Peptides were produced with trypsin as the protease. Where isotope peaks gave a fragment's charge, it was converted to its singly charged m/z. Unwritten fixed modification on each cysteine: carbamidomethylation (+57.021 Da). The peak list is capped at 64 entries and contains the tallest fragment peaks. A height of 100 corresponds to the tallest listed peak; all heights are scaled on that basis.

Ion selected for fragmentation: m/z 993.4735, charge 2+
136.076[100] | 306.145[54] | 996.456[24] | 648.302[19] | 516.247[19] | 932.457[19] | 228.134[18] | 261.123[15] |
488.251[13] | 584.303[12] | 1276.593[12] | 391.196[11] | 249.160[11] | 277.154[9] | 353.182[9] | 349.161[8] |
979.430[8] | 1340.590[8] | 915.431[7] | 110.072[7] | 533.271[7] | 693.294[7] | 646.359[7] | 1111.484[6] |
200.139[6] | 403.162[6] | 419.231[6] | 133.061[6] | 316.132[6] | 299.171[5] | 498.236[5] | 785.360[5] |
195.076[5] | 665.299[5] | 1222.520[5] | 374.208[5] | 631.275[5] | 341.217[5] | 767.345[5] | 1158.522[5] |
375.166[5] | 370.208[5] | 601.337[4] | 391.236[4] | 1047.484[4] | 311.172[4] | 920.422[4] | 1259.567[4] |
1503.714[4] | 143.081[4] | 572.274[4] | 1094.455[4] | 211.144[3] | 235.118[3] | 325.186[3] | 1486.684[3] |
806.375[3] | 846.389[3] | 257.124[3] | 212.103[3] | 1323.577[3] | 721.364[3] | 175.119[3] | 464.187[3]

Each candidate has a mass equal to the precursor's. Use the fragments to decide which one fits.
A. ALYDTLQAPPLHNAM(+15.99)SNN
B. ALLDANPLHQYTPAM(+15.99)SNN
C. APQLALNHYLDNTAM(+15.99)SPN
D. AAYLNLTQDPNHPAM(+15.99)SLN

D

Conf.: 95%
Ion assignments:
* 110.072 = immonium H
* 133.061 = y1
* 136.076 = immonium Y
* 143.081 = b2
* 212.103 = int. PN
* 228.134 = y2-H2O
* 235.118 = int. HP
* 249.160 = int. YL-CO
* 277.154 = int. YL
* 306.145 = b3
* 316.132 = int. PAM(+15.99)
* 341.217 = int. LNL
* 349.161 = int. PNH
* 391.196 = int. YLN
* 391.236 = a4
* 403.162 = int. PAM(+15.99)S
* 419.231 = b4
* 464.187 = int. DPNH
* 516.247 = b5-NH3
* 533.271 = b5
* 584.303 = y6-CH4SO
* 631.275 = y6-NH3
* 646.359 = b6
* 648.302 = y6
* 721.364 = y7-CH4SO
* 767.345 = y7-H2O
* 785.360 = y7
* 932.457 = y9-CH4SO
* 979.430 = y9-NH3
* 996.456 = y9
* 1047.484 = y10-CH4SO
* 1094.455 = y10-NH3
* 1111.484 = y10
* 1222.520 = y11-NH3
* 1276.593 = y12-CH4SO
* 1340.590 = y12
* 1503.714 = y14-CH4SO